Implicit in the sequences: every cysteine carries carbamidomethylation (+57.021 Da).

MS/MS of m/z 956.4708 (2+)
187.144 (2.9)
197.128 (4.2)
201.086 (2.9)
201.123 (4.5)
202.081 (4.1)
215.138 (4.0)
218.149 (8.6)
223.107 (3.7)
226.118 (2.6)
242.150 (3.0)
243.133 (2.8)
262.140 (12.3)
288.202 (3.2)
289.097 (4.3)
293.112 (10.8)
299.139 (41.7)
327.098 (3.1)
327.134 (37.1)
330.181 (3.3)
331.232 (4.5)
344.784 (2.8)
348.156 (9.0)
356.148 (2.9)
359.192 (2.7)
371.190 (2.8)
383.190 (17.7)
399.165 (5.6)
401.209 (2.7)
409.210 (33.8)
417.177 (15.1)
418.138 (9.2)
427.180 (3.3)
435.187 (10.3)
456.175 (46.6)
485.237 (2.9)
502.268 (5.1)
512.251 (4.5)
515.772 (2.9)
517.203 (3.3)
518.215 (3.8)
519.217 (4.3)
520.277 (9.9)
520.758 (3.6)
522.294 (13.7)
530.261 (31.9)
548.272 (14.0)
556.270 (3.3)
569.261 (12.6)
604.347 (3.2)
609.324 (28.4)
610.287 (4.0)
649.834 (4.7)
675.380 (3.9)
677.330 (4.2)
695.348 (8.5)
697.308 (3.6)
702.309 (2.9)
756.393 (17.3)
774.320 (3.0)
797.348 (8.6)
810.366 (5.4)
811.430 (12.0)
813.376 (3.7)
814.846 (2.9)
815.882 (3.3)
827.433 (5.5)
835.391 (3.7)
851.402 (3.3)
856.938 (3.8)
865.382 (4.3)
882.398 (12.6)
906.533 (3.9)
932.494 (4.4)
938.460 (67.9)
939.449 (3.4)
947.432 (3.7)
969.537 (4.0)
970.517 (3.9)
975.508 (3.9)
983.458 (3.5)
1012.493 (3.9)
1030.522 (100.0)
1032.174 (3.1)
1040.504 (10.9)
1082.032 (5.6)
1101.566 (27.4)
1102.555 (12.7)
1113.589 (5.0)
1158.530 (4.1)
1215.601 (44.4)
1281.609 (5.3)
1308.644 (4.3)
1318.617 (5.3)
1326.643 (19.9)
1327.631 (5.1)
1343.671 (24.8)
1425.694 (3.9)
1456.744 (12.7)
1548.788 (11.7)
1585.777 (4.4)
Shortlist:
1) YYEIQNAPEQ[Deamidated]ACLLAK, probability 0.99
Elemental formula: C85H130N20O28S
Calculated mass: 1910.9084 Da
Explained intensity: 45%
Protein's organism: Homo sapiens
Precursor neutral mass: 1910.927 Da
Assignments: 201.086 = internal Q[Deamidated]A, 201.123 = y2-NH3, 215.138 = internal EI-CO, 218.149 = y2, 242.150 = internal IQ, 243.133 = internal EI, 293.112 = internal YE, 299.139 = a2, 327.134 = b2, 331.232 = y3, 371.190 = internal EIQ, 427.180 = internal APEQ[Deamidated], 456.175 = b3, 485.237 = internal EIQN, 515.772 = y9++, 569.261 = b4, 604.347 = y5, 675.380 = y6, 697.308 = b5, 865.382 = b7-NH3, 882.398 = b7, 1030.522 = y9, 1101.566 = y10, 1215.601 = y11, 1326.643 = y12-NH3, 1343.671 = y12, 1456.744 = y13, 1585.777 = y14

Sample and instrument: Species: Homo sapiens. Sample details: run type: fraction series; material: cell lysate tryptic digest; method: 2D SCX-RP UHPLC-MS/MS, long gradients; fraction: SCX 10 mM salt step. The fragmentation method was HCD.